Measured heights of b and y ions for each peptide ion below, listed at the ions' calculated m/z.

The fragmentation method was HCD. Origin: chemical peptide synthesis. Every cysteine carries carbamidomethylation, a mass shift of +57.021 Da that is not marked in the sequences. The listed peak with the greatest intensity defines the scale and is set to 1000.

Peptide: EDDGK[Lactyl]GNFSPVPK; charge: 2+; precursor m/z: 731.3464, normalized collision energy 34
147.113,619 (y1); 244.166,1000 (y2); 245.077,48 (b2); 343.234,41 (y3); 440.287,221 (y4); 527.319,131 (y5)
674.387,65 (y6); 788.430,109 (y7); 845.452,518 (y8); 1102.589,71 (y10)

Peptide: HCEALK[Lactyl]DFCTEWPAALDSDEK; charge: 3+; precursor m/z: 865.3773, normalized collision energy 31
147.113,190 (y1); 391.182,79 (y3); 473.230,141 (y9++); 478.214,108 (y4); 566.269,104 (y10++); 593.241,223 (y5)
681.315,20 (y12++); 706.325,195 (y6); 732.300,18 (b11++); 777.362,189 (y7); 811.377,7 (b6); 825.340,50 (b12++)
848.400,282 (y8); 945.452,1000 (y9); 1048.978,18 (y17++); 1073.472,10 (b8); 1131.532,294 (y10); 1260.574,65 (y11)
1361.622,128 (y12)

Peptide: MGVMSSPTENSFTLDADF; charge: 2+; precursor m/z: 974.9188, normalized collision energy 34
166.086,724 (y1); 189.069,488 (b2); 281.113,744 (y2); 288.138,1000 (b3); 352.150,82 (y3); 419.178,137 (b4)
467.177,69 (y4); 506.210,99 (b5); 593.242,125 (b6); 681.309,48 (y6); 791.343,69 (b8); 920.385,72 (b9)
1034.428,110 (b10); 1121.460,113 (b11); 1268.529,45 (b12)

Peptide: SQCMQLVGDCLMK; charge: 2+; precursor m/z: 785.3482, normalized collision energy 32
147.113,511 (y1); 216.098,1000 (b2); 278.153,116 (y2); 362.162,49 (y6++); 376.129,535 (b3); 391.237,91 (y3)
507.169,136 (b4); 551.268,189 (y4); 635.228,24 (b5); 666.295,36 (y5); 723.316,850 (y6); 748.312,30 (b6)
822.385,313 (y7); 847.380,37 (b7); 904.402,49 (b8); 935.469,322 (y8); 1063.527,212 (y9); 1194.568,177 (y10)
1354.599,117 (y11)

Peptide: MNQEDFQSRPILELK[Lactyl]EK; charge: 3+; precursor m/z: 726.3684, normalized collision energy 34
147.113,441 (y1); 246.091,475 (b2); 276.155,362 (y2); 374.149,109 (b3); 476.271,474 (y3); 503.192,47 (b4)
589.356,388 (y4); 599.364,78 (y9++); 642.880,440 (y10++); 706.909,508 (y11++); 718.398,275 (y5); 780.443,746 (y12++)
831.482,264 (y6); 837.957,1000 (y13++); 902.478,979 (y14++); 966.507,509 (y15++); 1015.996,100 (b16++); 1023.529,361 (y16++)
1041.619,348 (y8); 1284.752,78 (y10); 1559.879,58 (y12)

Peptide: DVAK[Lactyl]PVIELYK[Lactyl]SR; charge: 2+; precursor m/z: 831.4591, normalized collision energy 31
175.119,102 (y1); 215.103,437 (b2); 262.151,81 (y2); 286.140,168 (b3); 398.234,20 (b7++); 462.267,38 (y3)
486.256,84 (b4); 490.774,10 (y7++); 583.309,19 (b5); 588.835,70 (y9++); 625.330,37 (y4); 688.893,22 (y10++)
738.414,78 (y5); 744.403,1 (b12++); 795.461,7 (b7); 867.457,139 (y6); 980.541,111 (y7); 1079.609,49 (y8)
1176.662,1000 (y9); 1376.778,23 (y10); 1447.816,14 (y11)